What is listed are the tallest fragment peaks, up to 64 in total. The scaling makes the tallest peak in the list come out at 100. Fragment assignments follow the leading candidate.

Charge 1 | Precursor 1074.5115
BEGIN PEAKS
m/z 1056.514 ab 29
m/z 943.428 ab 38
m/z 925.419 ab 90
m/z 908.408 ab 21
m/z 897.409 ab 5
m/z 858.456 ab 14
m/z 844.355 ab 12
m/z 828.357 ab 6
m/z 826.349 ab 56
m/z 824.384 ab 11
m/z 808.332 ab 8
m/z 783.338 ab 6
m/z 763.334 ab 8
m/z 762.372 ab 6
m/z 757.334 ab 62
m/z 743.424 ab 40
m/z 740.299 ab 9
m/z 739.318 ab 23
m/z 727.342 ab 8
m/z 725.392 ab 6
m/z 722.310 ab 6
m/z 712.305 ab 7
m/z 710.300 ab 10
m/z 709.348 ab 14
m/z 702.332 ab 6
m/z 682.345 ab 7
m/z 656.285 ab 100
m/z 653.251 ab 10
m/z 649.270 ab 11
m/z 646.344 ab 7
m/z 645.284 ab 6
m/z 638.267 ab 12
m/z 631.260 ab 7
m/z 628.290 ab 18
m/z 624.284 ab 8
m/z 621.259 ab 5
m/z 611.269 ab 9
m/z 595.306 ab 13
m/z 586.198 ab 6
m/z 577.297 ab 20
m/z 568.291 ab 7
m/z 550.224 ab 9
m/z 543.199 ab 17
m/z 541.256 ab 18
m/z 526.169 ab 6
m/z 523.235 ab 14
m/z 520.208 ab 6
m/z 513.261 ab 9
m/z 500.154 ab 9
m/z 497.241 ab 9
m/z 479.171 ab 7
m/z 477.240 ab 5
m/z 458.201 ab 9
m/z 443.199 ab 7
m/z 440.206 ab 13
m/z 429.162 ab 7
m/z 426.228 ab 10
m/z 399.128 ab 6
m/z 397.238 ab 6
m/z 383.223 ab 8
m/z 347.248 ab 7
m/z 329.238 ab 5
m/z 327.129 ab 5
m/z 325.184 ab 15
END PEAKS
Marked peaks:
743.424: y7
858.456: y8
429.162: b4
543.199: b5
656.285: b6
757.334: b7
844.355: b8
943.428: b9
526.169: b5-NH3
638.267: b6-H2O
739.318: b7-H2O
740.299: b7-NH3
826.349: b8-H2O
925.419: b9-H2O
628.290: a6
1056.514: parent-H2O
325.184: PNL internal
327.129: DPN internal
426.228: PNLT internal
440.206: DPNL internal
513.261: PNLTS internal
Likeliest peptide: SEDPNLTSVL - 90%
Formula: C45H75N11O19; Mass error: -18.5 ppm; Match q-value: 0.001; Protein match: Ubiquitin-conjugating enzyme E2 Q2 (UBE2Q2, Q8WVN8); Measured neutral mass: 1073.504 Da; Order not fixed by the main ion series: S1-E2
Probably co-isolated: YSDPSVLYM (1+, m/z 1074.48): b6 649.270, y6 709.348, b7 762.372, y7 824.384

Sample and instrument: Sampled organism(s): Homo sapiens. Sample details: material: pleural effusion cells; clinical group: epithelioid malignant pleural mesothelioma; extract: HLA class I peptides (W6/32 immunoprecipitation). Note that the peptides were measured with no protease digestion. Instrument used: Bruker Daltonics timsTOF series.